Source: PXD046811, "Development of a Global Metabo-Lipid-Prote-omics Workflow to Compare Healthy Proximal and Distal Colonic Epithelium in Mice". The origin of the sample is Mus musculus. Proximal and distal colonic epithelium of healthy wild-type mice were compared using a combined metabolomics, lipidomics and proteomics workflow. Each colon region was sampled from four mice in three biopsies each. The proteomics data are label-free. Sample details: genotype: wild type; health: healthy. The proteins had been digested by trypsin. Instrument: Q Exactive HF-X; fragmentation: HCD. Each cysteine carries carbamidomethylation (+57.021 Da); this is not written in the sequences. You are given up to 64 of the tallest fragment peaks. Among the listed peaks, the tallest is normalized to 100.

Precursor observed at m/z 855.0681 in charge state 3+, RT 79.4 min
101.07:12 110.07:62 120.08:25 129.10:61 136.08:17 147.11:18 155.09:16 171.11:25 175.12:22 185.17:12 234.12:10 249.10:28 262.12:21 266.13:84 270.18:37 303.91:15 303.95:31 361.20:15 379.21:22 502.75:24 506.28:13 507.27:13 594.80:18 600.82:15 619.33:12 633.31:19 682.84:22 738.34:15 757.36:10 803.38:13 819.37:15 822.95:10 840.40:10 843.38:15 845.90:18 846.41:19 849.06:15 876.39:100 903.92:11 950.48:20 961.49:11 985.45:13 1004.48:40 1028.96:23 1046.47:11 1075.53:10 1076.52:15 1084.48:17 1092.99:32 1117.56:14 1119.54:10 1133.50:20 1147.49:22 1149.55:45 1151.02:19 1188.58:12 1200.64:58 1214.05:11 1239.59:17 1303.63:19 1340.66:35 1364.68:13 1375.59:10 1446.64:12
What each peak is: 101.07 (Q immonium); 110.07 (H immonium); 136.08 (Y immonium); 175.12 (y(1)+); 249.10 (b(2)-NH3+); 266.13 (b(2)+); 361.20 (b(3)-H2O+); 379.21 (b(3)+); 502.75 (y(9)++); 506.28 (y(4)+); 507.27 (b(4)+); 594.80 (y(11)++); 757.36 (b(6)+); 819.37 (y(7)+); 840.40 (b(7)-H2O+); 849.06 (prec-H2O+++); 876.39 (y(8)+); 903.92 (y(16)++); 985.45 (y(17)++); 1004.48 (y(9)+); 1028.96 (y(18)++); 1084.48 (y(19)-NH3++); 1092.99 (y(19)++); 1117.56 (y(10)+); 1147.49 (b(9)+); 1149.55 (y(20)++); 1303.63 (y(12)+); 1375.59 (b(11)+); 1446.64 (b(12)+)
Plausible peptides: {"HQIQSYTCEIDALKGTN[-17.0265]DSLMR": "70%"}
Neutral mass: 2562.182 Da